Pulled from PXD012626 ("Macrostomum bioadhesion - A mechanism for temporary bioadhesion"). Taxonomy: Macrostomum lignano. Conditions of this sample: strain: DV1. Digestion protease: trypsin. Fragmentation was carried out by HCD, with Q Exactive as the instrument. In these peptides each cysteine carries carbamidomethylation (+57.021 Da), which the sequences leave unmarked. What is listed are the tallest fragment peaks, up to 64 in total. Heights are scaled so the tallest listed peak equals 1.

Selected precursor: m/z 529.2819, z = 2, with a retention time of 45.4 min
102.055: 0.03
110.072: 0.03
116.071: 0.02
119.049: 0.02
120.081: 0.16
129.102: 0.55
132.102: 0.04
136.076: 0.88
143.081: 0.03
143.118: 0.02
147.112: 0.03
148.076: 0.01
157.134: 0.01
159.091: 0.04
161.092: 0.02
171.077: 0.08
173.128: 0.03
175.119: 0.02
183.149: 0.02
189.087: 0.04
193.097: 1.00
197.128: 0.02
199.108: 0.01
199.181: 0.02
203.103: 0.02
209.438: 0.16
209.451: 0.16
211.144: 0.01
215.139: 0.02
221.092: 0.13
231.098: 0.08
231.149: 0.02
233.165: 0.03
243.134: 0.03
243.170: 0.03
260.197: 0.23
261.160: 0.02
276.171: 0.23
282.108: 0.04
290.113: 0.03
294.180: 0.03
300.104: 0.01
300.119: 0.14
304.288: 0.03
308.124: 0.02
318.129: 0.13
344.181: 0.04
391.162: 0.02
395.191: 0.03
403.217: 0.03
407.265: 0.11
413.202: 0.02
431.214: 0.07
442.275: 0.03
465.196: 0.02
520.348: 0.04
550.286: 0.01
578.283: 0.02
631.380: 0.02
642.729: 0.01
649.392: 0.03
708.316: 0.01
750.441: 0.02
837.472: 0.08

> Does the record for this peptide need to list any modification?
No, there is none to report.

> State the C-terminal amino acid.
L/I, leucine or isoleucine.

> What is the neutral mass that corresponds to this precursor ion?
Evaluating 2 × (m/z − 1.00728) gives 1056.549 Da.

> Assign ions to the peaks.
y1	132.102
y2	260.197
y3	407.265
y4	520.348
y5	649.392
y6	750.441
y7	837.472
b2	221.092
b3	308.124
y2-NH3	243.170
y5-H2O	631.380
b3-H2O	290.113
b4-H2O	391.162
a2	193.097
int(ST-CO)	161.092
int(ST-H2O)	171.077
int(ST)	189.087
int(TE-CO)	203.103
int(EI-CO)	215.139
int(TE)	231.098
int(IF-CO)	233.165
int(EI)	243.134
int(IF)	261.160
int(FK)	276.171
int(STE-H2O)	300.119
int(STE)	318.129
int(TEI)	344.181
int(STEI)	431.214
E immonium	102.055
F immonium	120.081
Y immonium	136.076

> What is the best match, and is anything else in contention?
GYSTEIFKL
Estimated probability: 0.99

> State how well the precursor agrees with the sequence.
That is an error of +0.1 ppm, since the calculated m/z is 529.2819.

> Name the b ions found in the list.
b2 and b3.